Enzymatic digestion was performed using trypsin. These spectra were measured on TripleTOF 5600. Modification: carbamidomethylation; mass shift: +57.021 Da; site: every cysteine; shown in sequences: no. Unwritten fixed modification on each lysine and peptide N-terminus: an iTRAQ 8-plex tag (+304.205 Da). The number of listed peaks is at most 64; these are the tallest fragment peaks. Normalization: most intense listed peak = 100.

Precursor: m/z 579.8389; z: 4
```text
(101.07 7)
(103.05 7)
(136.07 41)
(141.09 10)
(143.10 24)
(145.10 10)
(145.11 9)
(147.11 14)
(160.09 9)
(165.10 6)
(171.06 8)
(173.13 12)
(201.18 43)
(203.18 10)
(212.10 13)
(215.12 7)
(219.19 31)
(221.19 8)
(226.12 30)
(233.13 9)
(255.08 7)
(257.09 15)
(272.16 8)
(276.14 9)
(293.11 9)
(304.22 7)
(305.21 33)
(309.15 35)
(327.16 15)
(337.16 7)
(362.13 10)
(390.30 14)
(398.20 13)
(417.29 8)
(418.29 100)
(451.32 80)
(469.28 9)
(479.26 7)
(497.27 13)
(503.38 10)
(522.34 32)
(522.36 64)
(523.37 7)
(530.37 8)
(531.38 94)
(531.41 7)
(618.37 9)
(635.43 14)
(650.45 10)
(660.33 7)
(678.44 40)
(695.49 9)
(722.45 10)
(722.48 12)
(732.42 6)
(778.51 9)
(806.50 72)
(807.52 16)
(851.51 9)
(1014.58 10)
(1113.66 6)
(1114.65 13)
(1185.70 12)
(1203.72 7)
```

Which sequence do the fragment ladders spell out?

The precursor ion at m/z 579.8389 carries charge 4+, so its neutral mass is 2315.326 Da.

y ladder, starting at 19.018 for water plus a proton, read from the C-terminus:
y1 451.32: +432.30 = K(+304.21)
y2 522.36: +71.04 = A
y3 635.43: +113.07 = L/I
y4 722.48: +87.05 = S
y5 851.51: +129.03 = E
y6 1014.58: +163.07 = Y
y7 1113.66: +99.08 = V
The whole peptide (MH+) lies 1202.67 above the last y ion, matching an unassigned stretch

b series from the N-terminal end, starting value H+ (1.007):
b1 418.29: +417.28 = L/I with the terminal +304.21
b2 531.38: +113.09 = L/I
b3 678.44: +147.06 = F
b4 806.50: +128.06 = Q

b 806.50 plus y 1113.66 differs from the neutral mass plus two protons by 397.18 = an unassigned stretch

That gives LLFQ[397.18]VYESLAK; these steps do not settle the rest. Leu and Ile weigh the same, so both are written L.

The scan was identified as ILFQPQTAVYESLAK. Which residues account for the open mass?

Gap 397.18 -> PQTA (397.196)
Whole peptide: calculated 2315.335 Da, measured 2315.326.

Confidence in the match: very high, 99%
Fragment ions: b1 at 418.29 | b2 at 531.38 | y1 at 451.32 | b4 at 806.50 | y2 at 522.36 | immonium Y at 136.07 | b3 at 678.44 | internal PQT-18 at 309.15 | internal QP at 226.12 | internal PQT at 327.16 | a1 at 390.30 | y3 at 635.43 | internal PQTAV at 497.27 | b7-18 at 1114.65 | internal PQTA at 398.20 | y4 at 722.48 | b8-18 at 1185.70 | a3 at 650.45 | a2 at 503.38 | y6 at 1014.58 | a4 at 778.51 | internal YE at 293.11 | y5 at 851.51 | immonium Q at 101.07 | internal PQTAVY at 660.33 | b8 at 1203.72 | y7 at 1113.66